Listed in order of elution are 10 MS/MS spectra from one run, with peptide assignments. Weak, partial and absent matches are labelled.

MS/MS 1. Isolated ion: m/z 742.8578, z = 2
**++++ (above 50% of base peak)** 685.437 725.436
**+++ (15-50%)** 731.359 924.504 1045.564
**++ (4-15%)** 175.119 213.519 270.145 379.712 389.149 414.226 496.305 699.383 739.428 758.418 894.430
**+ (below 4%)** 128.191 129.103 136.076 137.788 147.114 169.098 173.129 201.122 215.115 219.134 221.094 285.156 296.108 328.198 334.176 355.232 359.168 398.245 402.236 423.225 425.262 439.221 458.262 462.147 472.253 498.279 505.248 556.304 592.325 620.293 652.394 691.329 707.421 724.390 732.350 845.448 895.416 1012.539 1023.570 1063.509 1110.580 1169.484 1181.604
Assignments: 924.504 = y9, 175.119 = y1, 739.428 = y7, 496.305 = y4, 1023.570 = y10, 652.394 = y6, 462.147 = b5, 425.262 = y3
Proposed peptide: DGSDSVGQSGVAHIR (strong)

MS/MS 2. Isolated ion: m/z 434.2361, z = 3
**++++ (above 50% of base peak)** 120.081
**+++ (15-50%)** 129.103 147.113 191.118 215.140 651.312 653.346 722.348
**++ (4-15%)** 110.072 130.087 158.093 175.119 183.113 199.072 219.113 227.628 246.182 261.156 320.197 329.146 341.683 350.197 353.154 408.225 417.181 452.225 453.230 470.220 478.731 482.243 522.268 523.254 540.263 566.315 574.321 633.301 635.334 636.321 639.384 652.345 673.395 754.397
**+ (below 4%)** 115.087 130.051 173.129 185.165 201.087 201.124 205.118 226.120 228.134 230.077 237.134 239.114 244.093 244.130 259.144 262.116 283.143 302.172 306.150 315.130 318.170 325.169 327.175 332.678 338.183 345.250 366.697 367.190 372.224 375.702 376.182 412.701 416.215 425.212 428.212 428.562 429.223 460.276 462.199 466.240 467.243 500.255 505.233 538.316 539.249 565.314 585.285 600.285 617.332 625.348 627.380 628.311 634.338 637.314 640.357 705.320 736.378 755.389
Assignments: 129.103 = y1-H2O, 147.113 = y1, 130.087 = y1-NH3, 574.321 = y5, 478.731 = b8²⁺, 470.220 = b8-NH3²⁺, 246.182 = y2, 482.243 = b4-H2O, 673.395 = y6, 428.562 = parent-NH3³⁺, 460.276 = y4, 306.150 = b5-NH3²⁺, 345.250 = y3, 173.129 = y3²⁺, 628.311 = b5, 500.255 = b4, 412.701 = b7-NH3²⁺
Proposed peptide: M(ox)KLE(-h2o)QVNDVVK (weak)

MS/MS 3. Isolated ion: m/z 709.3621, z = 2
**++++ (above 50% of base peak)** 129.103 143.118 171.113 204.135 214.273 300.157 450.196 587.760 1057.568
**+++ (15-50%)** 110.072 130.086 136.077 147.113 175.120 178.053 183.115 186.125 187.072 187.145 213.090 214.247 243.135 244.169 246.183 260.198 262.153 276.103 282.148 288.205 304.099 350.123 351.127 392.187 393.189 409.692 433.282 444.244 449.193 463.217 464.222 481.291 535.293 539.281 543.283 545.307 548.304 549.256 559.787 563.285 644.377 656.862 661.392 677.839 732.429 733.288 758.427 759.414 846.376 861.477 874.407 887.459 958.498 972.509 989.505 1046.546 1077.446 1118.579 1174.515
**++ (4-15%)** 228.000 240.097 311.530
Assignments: 129.103 = y1-H2O, 300.157 = b3, 732.429 = y6, 1118.579 = y9, 147.113 = y1, 861.477 = y7, 187.072 = b2, 972.509 = y8-NH3, 433.282 = y3, 548.304 = y4, 130.086 = y1-NH3, 282.148 = b3-H2O, 559.787 = y9²⁺, 661.392 = y5, 644.377 = y5-NH3
Proposed peptide: DAIEQEAIDTK(cam)K (moderate)

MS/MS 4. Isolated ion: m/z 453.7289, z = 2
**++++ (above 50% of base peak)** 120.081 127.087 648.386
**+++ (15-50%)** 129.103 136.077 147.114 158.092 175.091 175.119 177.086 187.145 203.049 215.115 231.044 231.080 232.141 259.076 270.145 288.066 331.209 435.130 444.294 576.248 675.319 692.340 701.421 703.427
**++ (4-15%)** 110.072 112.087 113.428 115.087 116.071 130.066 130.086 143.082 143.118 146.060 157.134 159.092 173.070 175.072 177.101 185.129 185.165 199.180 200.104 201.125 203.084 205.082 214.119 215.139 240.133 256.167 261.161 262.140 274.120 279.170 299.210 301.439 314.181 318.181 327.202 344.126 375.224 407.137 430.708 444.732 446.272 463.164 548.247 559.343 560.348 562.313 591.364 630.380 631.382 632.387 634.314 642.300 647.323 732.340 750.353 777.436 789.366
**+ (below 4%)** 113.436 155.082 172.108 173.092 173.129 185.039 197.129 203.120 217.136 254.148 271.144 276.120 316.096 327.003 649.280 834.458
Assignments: 648.386 = y6, 120.081 = F immonium, 175.119 = y1, 444.294 = y4, 231.080 = a2, 331.209 = y3, 576.248 = b5, 675.319 = b6, 232.141 = y2, 215.115 = y2-NH3, 158.092 = y1-NH3, 259.076 = b2, 591.364 = y5, 732.340 = b7, 647.323 = a6, 463.164 = b4, 112.087 = R-NH3 immonium, 318.181 = int GFL, 314.181 = y3-NH3, 316.096 = b3
Proposed peptide: M(ox)E(-h2o)GFLVGR (strong)

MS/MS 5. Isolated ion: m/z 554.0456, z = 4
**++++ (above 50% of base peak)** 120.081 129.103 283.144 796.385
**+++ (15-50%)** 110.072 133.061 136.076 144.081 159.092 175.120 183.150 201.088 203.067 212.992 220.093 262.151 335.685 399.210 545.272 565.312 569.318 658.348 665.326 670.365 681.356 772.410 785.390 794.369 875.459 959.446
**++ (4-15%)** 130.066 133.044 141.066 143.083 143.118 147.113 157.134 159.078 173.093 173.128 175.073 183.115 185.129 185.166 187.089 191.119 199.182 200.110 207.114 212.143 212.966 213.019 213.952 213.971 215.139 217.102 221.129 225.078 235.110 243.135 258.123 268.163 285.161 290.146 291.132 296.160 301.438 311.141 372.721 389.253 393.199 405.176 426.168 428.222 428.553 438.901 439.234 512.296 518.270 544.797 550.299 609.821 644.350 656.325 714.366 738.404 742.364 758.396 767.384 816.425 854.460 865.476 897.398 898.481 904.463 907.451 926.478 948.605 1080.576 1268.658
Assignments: 120.081 = F immonium, 785.390 = y7, 159.092 = W immonium, 658.348 = b12²⁺, 335.685 = y6²⁺, 399.210 = y3, 565.312 = b11²⁺, 670.365 = y6, 875.459 = y16²⁺, 175.120 = y1, 569.318 = y5, 110.072 = H immonium, 772.410 = b14²⁺, 262.151 = y2, 439.234 = b12³⁺, 285.161 = y5²⁺, 898.481 = y8, 200.110 = y3²⁺, 767.384 = y7-H2O, 512.296 = y4, 393.199 = y7²⁺
Proposed peptide: KFSTGANRPGIWIDTGIHSR (weak); else KFSTGANRPGIWIDTGLHSR (weak)

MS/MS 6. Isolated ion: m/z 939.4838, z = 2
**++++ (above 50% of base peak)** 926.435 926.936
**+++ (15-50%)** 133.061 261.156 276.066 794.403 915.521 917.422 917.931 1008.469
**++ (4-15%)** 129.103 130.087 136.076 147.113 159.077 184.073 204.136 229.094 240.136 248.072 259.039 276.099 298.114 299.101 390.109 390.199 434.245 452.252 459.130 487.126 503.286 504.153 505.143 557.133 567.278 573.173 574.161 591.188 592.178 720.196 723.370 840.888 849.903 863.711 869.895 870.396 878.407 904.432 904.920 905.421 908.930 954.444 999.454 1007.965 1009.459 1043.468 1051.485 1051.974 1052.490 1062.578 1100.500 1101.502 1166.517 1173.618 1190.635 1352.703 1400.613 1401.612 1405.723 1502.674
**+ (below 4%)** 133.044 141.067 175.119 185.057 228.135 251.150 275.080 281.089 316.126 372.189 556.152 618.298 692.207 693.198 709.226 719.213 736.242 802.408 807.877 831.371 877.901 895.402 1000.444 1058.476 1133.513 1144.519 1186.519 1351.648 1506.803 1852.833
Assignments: 915.521 = y8, 129.103 = y1-H2O, 1062.578 = y9, 147.113 = y1, 503.286 = y4, 1405.723 = y13, 130.087 = y1-NH3, 240.136 = b3-H2O, 1173.618 = y10-NH3, 1043.468 = b11-NH3, 1190.635 = y10, 1506.803 = y14, 372.189 = b4, 1144.519 = b12-NH3, 802.408 = y15-NH3²⁺
Proposed peptide: GSINTGGTQFPTTLQEVK (strong)

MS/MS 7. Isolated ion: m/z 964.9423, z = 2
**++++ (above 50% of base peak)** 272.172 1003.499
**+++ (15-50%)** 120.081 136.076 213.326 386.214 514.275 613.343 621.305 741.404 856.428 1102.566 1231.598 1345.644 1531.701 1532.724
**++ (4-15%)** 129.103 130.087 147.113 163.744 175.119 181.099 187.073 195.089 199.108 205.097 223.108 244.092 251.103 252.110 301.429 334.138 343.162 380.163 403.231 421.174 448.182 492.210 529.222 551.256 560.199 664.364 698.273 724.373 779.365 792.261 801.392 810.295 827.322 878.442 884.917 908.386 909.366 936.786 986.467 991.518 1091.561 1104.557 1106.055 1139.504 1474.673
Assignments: 1003.499 = y8, 272.172 = y2, 1102.566 = y9, 741.404 = y6, 856.428 = y7, 120.081 = F immonium, 1345.644 = y11, 386.214 = y3, 514.275 = y4, 136.076 = Y immonium, 1231.598 = y10, 1531.701 = y13, 613.343 = y5, 175.119 = y1, 810.295 = b7-NH3, 251.103 = b2, 343.162 = int NEV, 205.097 = int FG, 380.163 = b3-H2O, 244.092 = int EN, 986.467 = y8-NH3, 827.322 = b7, 724.373 = y6-NH3, 223.108 = a2, 908.386 = b8-H2O, 448.182 = int FGEN, 909.366 = b8-NH3, 698.273 = b6, 421.174 = int SFGE, 334.138 = int FGE, 187.073 = int GE
Proposed peptide: YSFGENEVFDQVQNPR (very strong)

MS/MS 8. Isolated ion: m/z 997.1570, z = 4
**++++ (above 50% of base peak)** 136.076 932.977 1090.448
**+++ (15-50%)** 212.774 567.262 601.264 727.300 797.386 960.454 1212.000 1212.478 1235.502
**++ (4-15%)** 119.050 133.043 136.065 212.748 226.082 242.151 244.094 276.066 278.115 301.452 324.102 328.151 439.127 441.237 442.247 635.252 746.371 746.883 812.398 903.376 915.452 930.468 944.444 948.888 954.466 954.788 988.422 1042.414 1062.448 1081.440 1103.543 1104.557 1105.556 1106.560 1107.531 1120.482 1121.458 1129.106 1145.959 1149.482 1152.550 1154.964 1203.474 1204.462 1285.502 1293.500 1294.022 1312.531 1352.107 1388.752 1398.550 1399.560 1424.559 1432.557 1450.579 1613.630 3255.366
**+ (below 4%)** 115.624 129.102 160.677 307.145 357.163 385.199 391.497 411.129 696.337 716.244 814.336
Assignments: 136.076 = Y immonium, 1090.448 = y17²⁺, 797.386 = b7, 1235.502 = b10, 567.262 = y4, 727.300 = y17³⁺, 1212.000 = y19²⁺, 960.454 = b8, 601.264 = b5, 439.127 = int YC(cam)D, 1399.560 = b11 M+1, 1062.448 = y8, 1293.500 = y20²⁺, 1398.550 = b11, 276.066 = int C(cam)D, 1081.440 = y17-H2O²⁺, 1145.959 = y18-H2O²⁺, 1149.482 = y9, 1203.474 = y19-NH3²⁺, 948.888 = y14²⁺, 1312.531 = y10, 328.151 = b3, 278.115 = int YN, 1120.482 = b9, 635.252 = int PVYC(cam)D, 324.102 = int YC(cam), 1154.964 = y18²⁺, 1432.557 = y22²⁺, 441.237 = b4, 133.043 = C(cam) immonium, 244.094 = int NE, 226.082 = int NE-H2O, 696.337 = int PEIC(cam)PV, 129.102 = y1-H2O
Proposed peptide: TPEIC(cam)PVYC(cam)DYYNEPGEC(cam)TWHYSPC(cam)HTPC(cam)YK isolated at M+2 (very strong)

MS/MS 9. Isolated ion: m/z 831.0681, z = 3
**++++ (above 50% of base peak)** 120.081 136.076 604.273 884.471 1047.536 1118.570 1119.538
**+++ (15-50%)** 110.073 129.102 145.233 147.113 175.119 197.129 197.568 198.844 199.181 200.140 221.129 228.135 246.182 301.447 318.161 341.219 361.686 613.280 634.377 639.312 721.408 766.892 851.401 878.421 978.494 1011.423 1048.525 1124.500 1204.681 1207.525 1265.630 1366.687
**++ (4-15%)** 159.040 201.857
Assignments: 1047.536 = y9, 1118.570 = y10, 884.471 = y8, 120.081 = F immonium, 136.076 = Y immonium, 604.273 = b12-H2O²⁺, 1011.423 = b10, 613.280 = b12²⁺, 721.408 = y7, 1265.630 = y11, 1124.500 = b11, 147.113 = y1, 1366.687 = y12, 129.102 = y1-H2O, 634.377 = y6, 639.312 = b7, 1207.525 = b12-H2O, 851.401 = b9, 246.182 = y2
Proposed peptide: SGPGPKDPDC(cam)ITFAYYSSTSLVK isolated at M+1 (very strong)

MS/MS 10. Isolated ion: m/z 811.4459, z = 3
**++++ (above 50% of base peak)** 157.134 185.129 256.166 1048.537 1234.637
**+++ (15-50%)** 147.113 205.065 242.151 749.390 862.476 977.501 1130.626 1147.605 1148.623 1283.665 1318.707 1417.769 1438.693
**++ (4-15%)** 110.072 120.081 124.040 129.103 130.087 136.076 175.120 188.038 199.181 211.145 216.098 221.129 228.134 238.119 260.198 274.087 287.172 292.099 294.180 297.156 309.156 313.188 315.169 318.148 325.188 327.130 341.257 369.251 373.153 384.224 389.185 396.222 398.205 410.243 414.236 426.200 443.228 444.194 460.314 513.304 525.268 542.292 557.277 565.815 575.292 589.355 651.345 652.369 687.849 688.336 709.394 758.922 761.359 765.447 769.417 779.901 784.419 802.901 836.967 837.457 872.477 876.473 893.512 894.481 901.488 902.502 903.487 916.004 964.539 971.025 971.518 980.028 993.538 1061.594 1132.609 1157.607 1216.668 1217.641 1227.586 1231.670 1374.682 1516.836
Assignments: nothing assigned
Proposed peptide: unassigned

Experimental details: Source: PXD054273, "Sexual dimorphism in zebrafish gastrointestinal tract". In terms of species, the sample is from Danio rerio. GI tract homogenized in 1% SDS with sonication; proteins run ~2 cm into 12% SDS-PAGE, in-gel reduction, alkylation and trypsin digestion; peptides extracted with formic acid/acetonitrile; label-free LC-MS/MS on Q Exactive HF. Recorded for this sample: material: gastrointestinal tract. Proteins were subjected to digestion with trypsin. Tandem mass spectra were obtained on Q Exactive HF by means of HCD fragmentation.